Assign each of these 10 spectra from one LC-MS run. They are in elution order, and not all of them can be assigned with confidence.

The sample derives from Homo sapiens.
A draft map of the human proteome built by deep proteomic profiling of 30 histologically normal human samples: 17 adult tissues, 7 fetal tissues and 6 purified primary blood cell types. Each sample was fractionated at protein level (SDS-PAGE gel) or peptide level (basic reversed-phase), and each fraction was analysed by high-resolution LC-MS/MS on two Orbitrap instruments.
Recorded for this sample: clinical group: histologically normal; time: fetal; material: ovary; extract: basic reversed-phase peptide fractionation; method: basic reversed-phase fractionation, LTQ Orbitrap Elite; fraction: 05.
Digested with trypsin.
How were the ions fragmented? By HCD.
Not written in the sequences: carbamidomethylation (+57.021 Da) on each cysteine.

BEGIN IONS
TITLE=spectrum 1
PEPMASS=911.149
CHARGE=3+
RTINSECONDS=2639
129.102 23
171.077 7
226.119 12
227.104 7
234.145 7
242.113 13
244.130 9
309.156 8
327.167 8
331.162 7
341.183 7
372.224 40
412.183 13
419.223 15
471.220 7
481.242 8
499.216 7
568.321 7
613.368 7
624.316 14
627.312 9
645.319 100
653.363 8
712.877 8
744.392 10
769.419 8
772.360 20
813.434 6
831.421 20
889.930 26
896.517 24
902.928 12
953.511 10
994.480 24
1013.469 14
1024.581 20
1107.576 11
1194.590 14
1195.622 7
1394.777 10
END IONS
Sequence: KDSPPKNSVKVDELSLYSVPEGQSK
Estimated confidence: 0.90
Lower-ranked matches: none
Bonds covered: 13 of 24; Source protein: MICOS complex subunit MIC26 (APOO, Q9BUR5); Measured neutral mass: 2730.425 Da
Assigned peaks: 234.145: y2 +SK | 419.223: y4 +GQ | 645.319: y6 +PE | 744.392: y7 +V | 831.421: y8 +S | 994.480: y9 +Y | 1107.576: y10 +L | 1194.590: y11 +S | 244.130: b2 +KD | 331.162: b3 +S | 653.363: b6 +PPK | 953.511: b9 +NSV | 712.877: b13^2+ | 769.419: b14^2+ +L | 129.102: y1-18 | 627.312: y6-18 | 226.119: b2-18 | 227.104: b2-17 | 412.183: int. PEGQ | 499.216: int. PEGQS

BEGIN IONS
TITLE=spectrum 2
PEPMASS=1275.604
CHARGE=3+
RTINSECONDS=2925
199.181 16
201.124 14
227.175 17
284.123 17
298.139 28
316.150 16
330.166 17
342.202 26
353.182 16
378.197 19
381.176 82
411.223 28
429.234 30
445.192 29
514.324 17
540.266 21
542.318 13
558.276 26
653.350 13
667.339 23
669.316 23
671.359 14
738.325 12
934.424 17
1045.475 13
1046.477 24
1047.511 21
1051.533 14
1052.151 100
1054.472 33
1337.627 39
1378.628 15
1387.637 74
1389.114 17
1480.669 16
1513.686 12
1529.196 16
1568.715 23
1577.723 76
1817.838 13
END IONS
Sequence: LLDSLEPPGEPGPSTNIPENDTVDGREEKSASDSSGK
Estimated confidence: 0.90
Lower-ranked matches: none
Bonds covered: 12 of 36; Source protein: Protein TFG (TFG, Q92734); Measured neutral mass: 3823.790 Da
Assigned peaks: 378.197: y4 | 738.325: y8 | 1337.627: y13 | 669.316: y13^2+ | 1054.472: y20^2+ | 1387.637: y27^2+ | 1480.669: y29^2+ +GE | 1529.196: y30^2+ +P | 1577.723: y31^2+ +P | 227.175: b2 +LL | 342.202: b3 +D | 429.234: b4 +S | 542.318: b5 +L | 671.359: b6 +E | 1051.533: b10 | 1045.475: y20-18^2+ | 1378.628: y27-18^2+ | 1568.715: y31-18^2+ | 411.223: b4-18 | 653.350: b6-18 | 199.181: a2 | 514.324: a5 | 201.124: int. SL | 284.123: int. PGE | 298.139: int. LDS-18 | 316.150: int. LDS | 330.166: int. SLE | 381.176: int. EPPG | 445.192: int. DSLE

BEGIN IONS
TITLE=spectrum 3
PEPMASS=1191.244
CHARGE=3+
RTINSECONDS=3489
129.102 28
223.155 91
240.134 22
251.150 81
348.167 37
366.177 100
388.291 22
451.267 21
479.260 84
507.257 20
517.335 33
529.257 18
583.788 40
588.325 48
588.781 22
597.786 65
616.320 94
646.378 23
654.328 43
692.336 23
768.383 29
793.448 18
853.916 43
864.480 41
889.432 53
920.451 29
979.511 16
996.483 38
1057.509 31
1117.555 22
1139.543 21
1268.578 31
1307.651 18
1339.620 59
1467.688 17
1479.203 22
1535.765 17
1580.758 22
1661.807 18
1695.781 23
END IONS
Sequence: HIDIHPENTHILDGNAVDLQAECDAFEEKIK
Estimated confidence: 0.99
Lower-ranked matches: none
Bonds covered: 22 of 30; Source protein: Glucosamine-6-phosphate deaminase 1 (GNPDA1, P46926); Measured neutral mass: 3570.710 Da
Assigned peaks: 388.291: y3 +KIK | 517.335: y4 +E | 646.378: y5 +E | 793.448: y6 +F | 864.480: y7 +A | 979.511: y8 +D | 1139.543: y9 +C | 1268.578: y10 +E | 1339.620: y11 +A | 1467.688: y12 +Q | 1580.758: y13 +L | 1695.781: y14 +D | 251.150: b2 +HI | 366.177: b3 +D | 479.260: b4 +I | 240.134: b4^2+ | 616.320: b5 +H | 1057.509: b9 | 529.257: b9^2+ | 597.786: b10^2+ +H | 1307.651: b11 +I | 654.328: b11^2+ | 1535.765: b13 +LD | 768.383: b13^2+ | 853.916: b15^2+ +GN | 889.432: b16^2+ +A | 996.483: b18^2+ +VD | 129.102: y1-18 | 348.167: b3-18 | 588.781: b10-18^2+ | 223.155: a2 | 451.267: a4 | 588.325: a5 | 692.336: int. PENTHI

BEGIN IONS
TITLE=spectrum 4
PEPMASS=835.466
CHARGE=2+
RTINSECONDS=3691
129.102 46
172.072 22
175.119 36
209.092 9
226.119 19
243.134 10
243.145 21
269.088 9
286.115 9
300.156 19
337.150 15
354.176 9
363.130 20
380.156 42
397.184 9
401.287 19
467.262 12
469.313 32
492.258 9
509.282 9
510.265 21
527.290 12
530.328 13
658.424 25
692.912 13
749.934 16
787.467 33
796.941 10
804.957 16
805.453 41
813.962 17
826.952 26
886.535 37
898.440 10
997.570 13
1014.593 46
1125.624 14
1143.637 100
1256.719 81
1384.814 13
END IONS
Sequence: (+43.01)-QNKLEQVEKELLR
Estimated confidence: 0.99
Lower-ranked matches: none
Bonds covered: 11 of 12; Source protein: ATP synthase peripheral stalk subunit OSCP, mitochondrial (ATP5PO, P48047); Measured neutral mass: 1668.917 Da
Assigned peaks: 175.119: y1 +R | 401.287: y3 +LL | 530.328: y4 +E | 658.424: y5 +K | 787.467: y6 +E | 886.535: y7 +V | 1014.593: y8 +Q | 1143.637: y9 +E | 1256.719: y10 +L | 1384.814: y11 +K | 692.912: y11^2+ | 749.934: y12^2+ +N | 172.072: b1 +(+43.01)-Q | 286.115: b2 +N | 527.290: b4 +KL | 997.570: y8-17 | 1125.624: y9-18 | 269.088: b2-17 | 397.184: b3-17 | 509.282: b4-18 | 510.265: b4-17 | 826.952: precursor-17^2+ | 243.134: int. LE | 243.145: int. NK

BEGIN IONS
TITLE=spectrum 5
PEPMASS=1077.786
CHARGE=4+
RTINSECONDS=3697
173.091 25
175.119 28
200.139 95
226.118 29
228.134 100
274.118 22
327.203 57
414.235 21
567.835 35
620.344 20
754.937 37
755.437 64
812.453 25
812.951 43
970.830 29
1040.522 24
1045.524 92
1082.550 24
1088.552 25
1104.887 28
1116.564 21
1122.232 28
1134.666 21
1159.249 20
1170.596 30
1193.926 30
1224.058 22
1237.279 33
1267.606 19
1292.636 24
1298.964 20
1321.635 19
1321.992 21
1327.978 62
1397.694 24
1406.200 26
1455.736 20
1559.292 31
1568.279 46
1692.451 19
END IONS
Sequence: NLVSWESQTQPQVQVQ(+0.98)DEEITEDDLRLIHERESSIR
Estimated confidence: 0.65
Lower-ranked matches: NLVSWESQTQPQVQVQDEEITEDDLRLIHERESSIR as its M+1 isotope (prob. 0.15); NLVSWESQTQPQVQ(+0.98)VQDEEITEDDLRLIHERESSIR (prob. 0.10)
Source protein: Syntaxin-7 (STX7, O15400); Measured neutral mass: 4307.115 Da
Assigned peaks (top candidate): 175.119: y1 +R | 620.344: y10^2+ | 754.937: y12^2+ +LR | 812.453: y13^2+ +D | 1170.596: y19^2+ | 1292.636: y21^2+ +Q(+0.98)D | 1406.200: y23^2+ +QV | 1455.736: y24^2+ +V | 970.830: y24^3+ | 1568.279: y26^2+ +PQ | 1088.552: y27^3+ +Q | 1122.232: y28^3+ +T | 1193.926: y30^3+ +SQ | 1298.964: y32^3+ +WE | 1327.978: y33^3+ +S | 228.134: b2 +NL | 327.203: b3 +V | 414.235: b4 +S | 1397.694: y23-17^2+ | 1559.292: y26-18^2+ | 200.139: a2 | 226.118: int. QP | 274.118: int. SW | 755.437: y12^2+ iso1 | 812.951: y13^2+ iso1

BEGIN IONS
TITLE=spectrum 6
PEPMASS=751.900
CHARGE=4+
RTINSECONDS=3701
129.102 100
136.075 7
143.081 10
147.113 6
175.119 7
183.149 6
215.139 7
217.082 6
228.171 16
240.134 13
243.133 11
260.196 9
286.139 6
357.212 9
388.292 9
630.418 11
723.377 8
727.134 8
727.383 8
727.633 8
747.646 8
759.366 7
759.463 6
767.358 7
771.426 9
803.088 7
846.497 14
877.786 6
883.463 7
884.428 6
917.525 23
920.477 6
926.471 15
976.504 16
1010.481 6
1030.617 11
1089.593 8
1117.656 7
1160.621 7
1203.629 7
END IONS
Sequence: VKELESSEDRLDKTEQSLASELEKLK
Estimated confidence: 0.90
Lower-ranked matches: none
Bonds covered: 13 of 25; Source protein: Leucine zipper protein 1 (LUZP1, Q86V48); Measured neutral mass: 3003.571 Da
Assigned peaks: 147.113: y1 +K | 260.196: y2 +L | 388.292: y3 +K | 630.418: y5 +LE | 759.463: y6 +E | 846.497: y7 +S | 917.525: y8 +A | 1030.617: y9 +L | 1117.656: y10 +S | 1203.629: y21^2+ | 883.463: y23^3+ +LE | 926.471: y24^3+ +E | 727.134: y25^4+ +K | 228.171: b2 +VK | 357.212: b3 +E | 129.102: y1-18 | 884.428: b8-18 | 747.646: precursor-17^4+ | 727.383: y25^4+ iso1 | 727.633: y25^4+ iso2

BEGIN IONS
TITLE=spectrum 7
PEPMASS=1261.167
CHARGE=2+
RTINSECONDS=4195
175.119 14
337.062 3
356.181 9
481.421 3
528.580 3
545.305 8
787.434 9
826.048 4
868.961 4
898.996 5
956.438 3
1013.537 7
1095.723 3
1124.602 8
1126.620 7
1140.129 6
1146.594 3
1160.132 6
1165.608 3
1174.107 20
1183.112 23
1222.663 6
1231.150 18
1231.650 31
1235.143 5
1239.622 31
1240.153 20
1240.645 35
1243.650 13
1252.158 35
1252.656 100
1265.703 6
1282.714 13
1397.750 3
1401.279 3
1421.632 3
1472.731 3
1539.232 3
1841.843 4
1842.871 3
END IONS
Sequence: (+42.01)-AEIIQERIEDRLPELEQLER
Estimated confidence: 0.90
Lower-ranked matches: none
Bonds covered: 9 of 19; Source protein: U3 small nucleolar RNA-associated protein 6 homolog (UTP6, Q9NYH9); Measured neutral mass: 2520.319 Da
Assigned peaks: 175.119: y1 +R | 545.305: y4 +QLE | 787.434: y6 +LE | 1013.537: y8 +PE | 1126.620: y9 +L | 1282.714: y10 +R | 1397.750: y11 +D | 1140.129: y18^2+ | 356.181: b3 +(+42.01)-AEI | 1124.602: b9 | 1239.622: b10 +D | 1174.107: b19^2+ | 1265.703: y10-17 | 1165.608: b19-17^2+ | 1252.158: precursor-18^2+ | 1252.656: precursor-17^2+

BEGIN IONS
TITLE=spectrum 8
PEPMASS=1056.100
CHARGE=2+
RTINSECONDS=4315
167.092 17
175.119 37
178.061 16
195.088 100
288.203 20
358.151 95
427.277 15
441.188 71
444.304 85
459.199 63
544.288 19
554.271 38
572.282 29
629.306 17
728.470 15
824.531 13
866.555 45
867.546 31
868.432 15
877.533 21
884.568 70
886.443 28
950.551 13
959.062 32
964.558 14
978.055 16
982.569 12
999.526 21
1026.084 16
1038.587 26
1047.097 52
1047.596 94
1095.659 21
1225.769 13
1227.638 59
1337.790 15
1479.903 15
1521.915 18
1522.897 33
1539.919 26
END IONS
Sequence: GHYTIGKEIIDLVLDRIR
Estimated confidence: 0.99
Lower-ranked matches: none
Bonds covered: 11 of 17; Measured neutral mass: 2110.185 Da
Assigned peaks: 175.119: y1 +R | 288.203: y2 +I | 444.304: y3 +R | 884.568: y7 | 1225.769: y10 +IID | 1539.919: y13 +GKE | 877.533: y15^2+ +TI | 959.062: y16^2+ +Y | 195.088: b2 +GH | 358.151: b3 +Y | 459.199: b4 +T | 572.282: b5 +I | 629.306: b6 +G | 886.443: b8 +KE | 999.526: b9 +I | 1227.638: b11 +ID | 427.277: y3-17 | 866.555: y7-18 | 867.546: y7-17 | 982.569: y8-17 | 1095.659: y9-17 | 1337.790: y11-17 | 1521.915: y13-18 | 1522.897: y13-17 | 950.551: y16-17^2+ | 441.188: b4-18 | 554.271: b5-18 | 868.432: b8-18 | 167.092: a2 | 544.288: a5 | 1047.097: precursor-18^2+ | 1047.596: precursor-17^2+

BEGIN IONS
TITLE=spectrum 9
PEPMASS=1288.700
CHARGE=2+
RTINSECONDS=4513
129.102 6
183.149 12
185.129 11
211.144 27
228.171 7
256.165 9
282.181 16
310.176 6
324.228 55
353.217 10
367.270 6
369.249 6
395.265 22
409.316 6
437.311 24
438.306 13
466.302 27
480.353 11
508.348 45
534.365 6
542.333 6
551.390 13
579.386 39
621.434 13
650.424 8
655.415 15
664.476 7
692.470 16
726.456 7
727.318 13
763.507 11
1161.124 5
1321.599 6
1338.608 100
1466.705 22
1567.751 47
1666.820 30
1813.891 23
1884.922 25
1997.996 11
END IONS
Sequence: ALAPLLLAFVTKPNSALESCSFAR
Estimated confidence: 0.99
Lower-ranked matches: none
Bonds covered: 12 of 23; Source protein: Ran GTPase-activating protein 1 (RANGAP1, P46060); Measured neutral mass: 2575.385 Da
Assigned peaks: 727.318: y6 | 1338.608: y12 | 1466.705: y13 +K | 1567.751: y14 +T | 1666.820: y15 +V | 1813.891: y16 +F | 1884.922: y17 +A | 1997.996: y18 +L | 1161.124: y21^2+ +PLL | 185.129: b2 +AL | 256.165: b3 +A | 353.217: b4 +P | 466.302: b5 +L | 579.386: b6 +L | 692.470: b7 +L | 763.507: b8 +A | 228.171: a3 | 438.306: a5 | 551.390: a6 | 664.476: a7 | 183.149: int. PL-28 | 211.144: int. PL | 282.181: int. LAP | 324.228: int. PLL | 395.265: int. LAPL | 437.311: int. PLLL | 508.348: int. PLLLA | 655.415: int. PLLLAF

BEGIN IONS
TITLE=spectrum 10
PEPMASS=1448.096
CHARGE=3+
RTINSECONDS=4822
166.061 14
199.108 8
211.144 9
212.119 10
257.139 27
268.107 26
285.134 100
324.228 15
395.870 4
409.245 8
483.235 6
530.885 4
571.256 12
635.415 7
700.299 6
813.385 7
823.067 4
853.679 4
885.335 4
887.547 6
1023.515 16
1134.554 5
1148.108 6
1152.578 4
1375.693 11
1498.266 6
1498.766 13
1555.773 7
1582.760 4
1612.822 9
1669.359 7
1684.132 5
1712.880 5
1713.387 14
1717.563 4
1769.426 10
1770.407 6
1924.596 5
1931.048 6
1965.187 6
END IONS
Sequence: FHPTPLLLSLLDFVAPSRPFVVYCQYKEPLLECYTK as its M+1 isotope
Estimated confidence: 0.55
Lower-ranked matches: none of these (prob. 0.45)
Measured neutral mass: 4341.266 Da (M+1 peak)
Assigned peaks: 571.256: y4 | 700.299: y5 +E | 813.385: y6 +L | 1023.515: y8 +PL | 1152.578: y9 +E | 285.134: b2 +FH | 483.235: b4 +PT | 1134.554: y9-18 | 257.139: a2 | 199.108: int. PT | 211.144: int. PL | 324.228: int. PLL | 409.245: int. PTPL | 635.415: int. PTPLLL